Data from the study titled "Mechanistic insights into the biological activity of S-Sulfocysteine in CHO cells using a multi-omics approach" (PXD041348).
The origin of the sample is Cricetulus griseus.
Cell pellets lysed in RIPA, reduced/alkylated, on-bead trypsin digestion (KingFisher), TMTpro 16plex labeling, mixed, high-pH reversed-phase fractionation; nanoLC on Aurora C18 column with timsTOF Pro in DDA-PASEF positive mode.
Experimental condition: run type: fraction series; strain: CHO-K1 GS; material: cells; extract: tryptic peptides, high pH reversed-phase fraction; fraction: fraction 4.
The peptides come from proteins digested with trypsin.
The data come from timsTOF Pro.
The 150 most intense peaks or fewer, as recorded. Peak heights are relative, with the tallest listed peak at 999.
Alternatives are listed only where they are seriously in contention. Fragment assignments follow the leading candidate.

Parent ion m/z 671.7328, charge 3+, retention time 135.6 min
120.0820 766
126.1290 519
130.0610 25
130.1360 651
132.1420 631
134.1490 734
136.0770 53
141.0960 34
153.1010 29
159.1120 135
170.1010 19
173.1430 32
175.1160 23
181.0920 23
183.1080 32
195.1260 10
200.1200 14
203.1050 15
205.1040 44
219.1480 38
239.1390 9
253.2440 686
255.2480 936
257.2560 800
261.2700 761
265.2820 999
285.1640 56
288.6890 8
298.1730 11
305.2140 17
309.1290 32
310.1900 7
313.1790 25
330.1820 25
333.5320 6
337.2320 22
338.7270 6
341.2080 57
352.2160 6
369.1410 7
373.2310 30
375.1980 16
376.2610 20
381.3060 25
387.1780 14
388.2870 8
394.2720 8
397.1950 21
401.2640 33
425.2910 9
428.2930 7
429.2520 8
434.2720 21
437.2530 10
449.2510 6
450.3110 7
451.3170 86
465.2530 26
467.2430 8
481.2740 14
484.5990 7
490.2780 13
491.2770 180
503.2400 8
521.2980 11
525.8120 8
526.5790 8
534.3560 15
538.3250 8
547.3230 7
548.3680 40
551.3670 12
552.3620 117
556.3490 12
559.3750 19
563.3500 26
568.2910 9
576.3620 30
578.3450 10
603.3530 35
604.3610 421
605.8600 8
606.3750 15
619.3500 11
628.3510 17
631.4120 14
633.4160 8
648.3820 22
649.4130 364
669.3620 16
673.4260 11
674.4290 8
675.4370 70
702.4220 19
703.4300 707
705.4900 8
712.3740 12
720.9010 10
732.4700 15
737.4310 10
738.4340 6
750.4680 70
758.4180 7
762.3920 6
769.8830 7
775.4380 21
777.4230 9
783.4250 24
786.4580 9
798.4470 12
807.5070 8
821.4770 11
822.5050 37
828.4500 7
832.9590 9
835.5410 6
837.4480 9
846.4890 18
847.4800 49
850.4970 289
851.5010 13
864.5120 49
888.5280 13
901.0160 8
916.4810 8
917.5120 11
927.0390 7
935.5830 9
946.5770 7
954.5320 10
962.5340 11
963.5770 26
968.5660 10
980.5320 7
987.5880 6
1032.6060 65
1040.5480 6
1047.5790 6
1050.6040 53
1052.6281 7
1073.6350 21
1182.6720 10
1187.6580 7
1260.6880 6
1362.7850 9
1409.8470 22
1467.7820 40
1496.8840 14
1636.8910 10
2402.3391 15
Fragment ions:
120.08,imm(F)
126.13,tag reporter
130.14,tag reporter
132.14,tag reporter
134.15,tag reporter
305.21,whole tag
451.32,y(1)
491.28,b(2)
525.81,y(7)++
534.36,y(2)-H2O
552.36,y(2)
576.36,a(3)
604.36,b(3)
631.41,y(3)-H2O
649.41,y(3)
675.44,a(4)
703.43,b(4)
732.47,y(4)-H2O
750.47,y(4)
822.51,a(5)
846.49,y(5)-H2O
847.48,y(5)-NH3
850.50,b(5)
851.50,b(5) M+1
864.51,y(5)
935.58,a(6)
963.58,b(6)
1032.61,b(7)-H2O
1050.60,b(7)
1409.85,y(10)
Likeliest peptide: (tmtpro)-ADLVFISVNTPTK(tmtpro) - very strong, 99%
Modifications: a TMTpro tag on the N-terminus and a TMTpro tag on K13 | Calculated monoisotopic mass: 2012.1803 Da | Precursor mass error: -1.9 ppm | Bonds covered: 11 of 12 | Observed mass: 2012.177 Da | Termini: one end was not made by the enzyme | Residues the ladder does not order: A1-D2